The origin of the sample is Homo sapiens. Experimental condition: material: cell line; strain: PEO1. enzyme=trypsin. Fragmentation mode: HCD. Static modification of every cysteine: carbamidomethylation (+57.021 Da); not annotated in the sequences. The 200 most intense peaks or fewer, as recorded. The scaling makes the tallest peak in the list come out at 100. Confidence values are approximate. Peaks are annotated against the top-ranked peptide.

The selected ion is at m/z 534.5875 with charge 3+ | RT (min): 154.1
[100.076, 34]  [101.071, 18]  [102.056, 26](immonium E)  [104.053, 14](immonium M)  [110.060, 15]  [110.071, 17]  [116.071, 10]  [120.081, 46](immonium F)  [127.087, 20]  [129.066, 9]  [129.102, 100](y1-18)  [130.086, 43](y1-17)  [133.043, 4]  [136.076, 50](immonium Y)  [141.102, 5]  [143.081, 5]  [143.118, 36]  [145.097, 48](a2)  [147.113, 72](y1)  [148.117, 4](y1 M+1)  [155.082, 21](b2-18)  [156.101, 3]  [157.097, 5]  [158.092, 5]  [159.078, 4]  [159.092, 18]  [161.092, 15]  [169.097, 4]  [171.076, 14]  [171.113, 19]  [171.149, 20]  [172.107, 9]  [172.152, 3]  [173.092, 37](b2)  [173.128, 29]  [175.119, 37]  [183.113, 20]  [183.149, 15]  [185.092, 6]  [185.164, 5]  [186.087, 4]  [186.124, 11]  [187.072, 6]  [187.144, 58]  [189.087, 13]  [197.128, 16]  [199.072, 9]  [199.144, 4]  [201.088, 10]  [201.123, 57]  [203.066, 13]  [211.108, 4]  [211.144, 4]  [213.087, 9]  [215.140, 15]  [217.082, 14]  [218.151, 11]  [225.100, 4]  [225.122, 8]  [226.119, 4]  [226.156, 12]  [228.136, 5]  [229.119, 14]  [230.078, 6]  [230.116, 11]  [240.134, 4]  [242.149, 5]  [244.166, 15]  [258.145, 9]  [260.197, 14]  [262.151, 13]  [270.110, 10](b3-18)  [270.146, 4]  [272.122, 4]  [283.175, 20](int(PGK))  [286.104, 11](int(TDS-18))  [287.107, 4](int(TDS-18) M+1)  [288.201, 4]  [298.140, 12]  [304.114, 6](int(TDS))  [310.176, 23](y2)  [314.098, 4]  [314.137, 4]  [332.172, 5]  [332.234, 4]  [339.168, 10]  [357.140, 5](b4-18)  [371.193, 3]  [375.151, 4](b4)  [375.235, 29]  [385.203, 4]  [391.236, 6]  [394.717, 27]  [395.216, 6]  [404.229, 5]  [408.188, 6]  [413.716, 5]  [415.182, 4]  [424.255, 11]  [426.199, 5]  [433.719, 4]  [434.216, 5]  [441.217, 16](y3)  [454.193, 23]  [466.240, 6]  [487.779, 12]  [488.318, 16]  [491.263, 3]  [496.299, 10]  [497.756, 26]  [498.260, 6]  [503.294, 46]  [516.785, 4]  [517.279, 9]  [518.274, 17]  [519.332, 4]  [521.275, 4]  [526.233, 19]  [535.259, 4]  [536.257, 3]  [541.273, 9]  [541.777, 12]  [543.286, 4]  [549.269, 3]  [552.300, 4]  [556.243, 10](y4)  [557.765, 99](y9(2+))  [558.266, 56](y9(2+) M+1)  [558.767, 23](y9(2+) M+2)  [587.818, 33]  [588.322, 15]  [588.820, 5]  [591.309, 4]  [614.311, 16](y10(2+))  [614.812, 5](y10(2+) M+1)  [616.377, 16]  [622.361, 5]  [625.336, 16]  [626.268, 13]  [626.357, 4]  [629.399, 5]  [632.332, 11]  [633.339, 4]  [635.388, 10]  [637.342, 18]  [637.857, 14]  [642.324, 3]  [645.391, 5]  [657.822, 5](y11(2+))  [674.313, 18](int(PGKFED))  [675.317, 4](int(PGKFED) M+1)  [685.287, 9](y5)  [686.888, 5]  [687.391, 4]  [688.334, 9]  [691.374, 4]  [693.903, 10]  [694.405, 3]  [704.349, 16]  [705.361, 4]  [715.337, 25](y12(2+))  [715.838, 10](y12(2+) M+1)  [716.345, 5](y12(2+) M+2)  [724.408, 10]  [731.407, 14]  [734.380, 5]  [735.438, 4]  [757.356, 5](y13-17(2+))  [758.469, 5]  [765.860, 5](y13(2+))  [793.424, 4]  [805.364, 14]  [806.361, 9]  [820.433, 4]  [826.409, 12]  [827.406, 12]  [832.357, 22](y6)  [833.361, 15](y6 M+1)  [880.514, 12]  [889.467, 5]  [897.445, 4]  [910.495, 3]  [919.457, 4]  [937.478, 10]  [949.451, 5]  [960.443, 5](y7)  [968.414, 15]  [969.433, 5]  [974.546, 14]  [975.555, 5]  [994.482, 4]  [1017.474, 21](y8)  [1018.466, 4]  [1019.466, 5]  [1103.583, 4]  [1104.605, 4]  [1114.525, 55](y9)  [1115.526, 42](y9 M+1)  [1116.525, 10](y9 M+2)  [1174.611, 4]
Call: ATDSLPGKFEDMYK (99%)
Molecular formula: C71H108N16O24S
Calculated monoisotopic mass: 1600.7443 Da
Matched intensity: 39%
Source protein: MAP kinase-interacting serine/threonine-protein kinase 1 (MKNK1, Q9BUB5)
Residues: 36-49
Species: Homo sapiens